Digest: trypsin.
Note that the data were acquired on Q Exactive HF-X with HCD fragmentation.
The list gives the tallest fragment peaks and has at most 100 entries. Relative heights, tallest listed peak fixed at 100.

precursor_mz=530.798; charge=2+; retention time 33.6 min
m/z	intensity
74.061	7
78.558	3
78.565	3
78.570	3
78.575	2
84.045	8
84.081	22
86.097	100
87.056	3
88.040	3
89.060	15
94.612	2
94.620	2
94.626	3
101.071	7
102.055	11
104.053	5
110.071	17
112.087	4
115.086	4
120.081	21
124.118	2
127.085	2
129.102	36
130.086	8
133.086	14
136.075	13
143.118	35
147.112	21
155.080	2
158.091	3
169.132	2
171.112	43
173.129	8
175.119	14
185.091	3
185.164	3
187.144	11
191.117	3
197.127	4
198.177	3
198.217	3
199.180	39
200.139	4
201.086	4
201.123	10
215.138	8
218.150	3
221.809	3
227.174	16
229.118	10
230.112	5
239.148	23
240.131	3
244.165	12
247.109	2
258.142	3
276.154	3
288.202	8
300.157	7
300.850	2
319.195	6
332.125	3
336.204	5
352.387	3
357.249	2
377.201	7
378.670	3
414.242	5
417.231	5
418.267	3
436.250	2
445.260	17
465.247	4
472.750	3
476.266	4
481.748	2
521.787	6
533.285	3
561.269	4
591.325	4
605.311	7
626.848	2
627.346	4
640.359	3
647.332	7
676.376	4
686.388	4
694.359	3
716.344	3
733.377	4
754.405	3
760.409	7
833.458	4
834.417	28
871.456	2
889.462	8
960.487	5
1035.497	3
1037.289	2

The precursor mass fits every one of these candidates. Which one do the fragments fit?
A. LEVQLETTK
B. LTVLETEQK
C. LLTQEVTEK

Best fit: C

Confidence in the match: 99%
Assigned peaks: immonium T 74.06 | immonium E-H2O 84.05 | immonium K-NH3 84.08 | immonium L/I 86.10 | immonium Q 101.07 | immonium E 102.06 | y1-H2O+ 129.10 | y1-NH3+ 130.09 | y1+ 147.11 | a2+ 199.18 | b2+ 227.17 | y2-H2O+ 258.14 | y2+ 276.15 | y3+ 377.20 | y8-H2O++ 465.25 | y4+ 476.27 | p-H2O++ 521.79 | y5+ 605.31 | y6-NH3+ 716.34 | y7+ 834.42